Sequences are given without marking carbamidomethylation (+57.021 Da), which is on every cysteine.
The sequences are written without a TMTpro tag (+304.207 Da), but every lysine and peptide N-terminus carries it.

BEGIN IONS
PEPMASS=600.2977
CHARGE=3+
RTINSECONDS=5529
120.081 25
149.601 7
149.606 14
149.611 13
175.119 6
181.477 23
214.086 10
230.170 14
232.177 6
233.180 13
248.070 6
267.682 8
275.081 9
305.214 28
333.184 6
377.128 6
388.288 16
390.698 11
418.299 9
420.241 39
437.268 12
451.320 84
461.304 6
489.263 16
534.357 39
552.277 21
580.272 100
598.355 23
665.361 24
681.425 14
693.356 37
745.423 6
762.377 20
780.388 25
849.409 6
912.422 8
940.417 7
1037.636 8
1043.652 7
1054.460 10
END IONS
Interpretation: DCISCNFM[+15.9949]K
How sure: firm, 99%
Competing matches: none found
Modifications: oxidation on M8 | Theoretical neutral mass: 1797.8709 Da | Precursor error: +0.2 ppm | Intensity explained: 71% | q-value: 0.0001 | Measured neutral mass: 1797.871 Da
Annotation:
120.081,imm(F)
248.070,SC internal
275.081,CN internal
305.214,cleaved tag
420.241,b(1)
451.320,y(1)
534.357,y(2)-CH4SO
552.277,a(2)
580.272,b(2)
598.355,y(2)
665.361,a(3)
681.425,y(3)-CH4SO
693.356,b(3)
745.423,y(3)
762.377,b(4)-H2O
780.388,b(4)
912.422,a(5)
940.417,b(5)
1054.460,b(6)

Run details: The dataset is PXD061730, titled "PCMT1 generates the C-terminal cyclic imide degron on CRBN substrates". The study covers Homo sapiens and Mus musculus. Recorded for this sample: run type: fraction series; material: hippocampus; tmt channels: wild type and Crbn knockout mice (4 each); fraction: 14. Protease for the digest: trypsin. Mass spectrometer: Orbitrap Eclipse. Fragmentation method: HCD.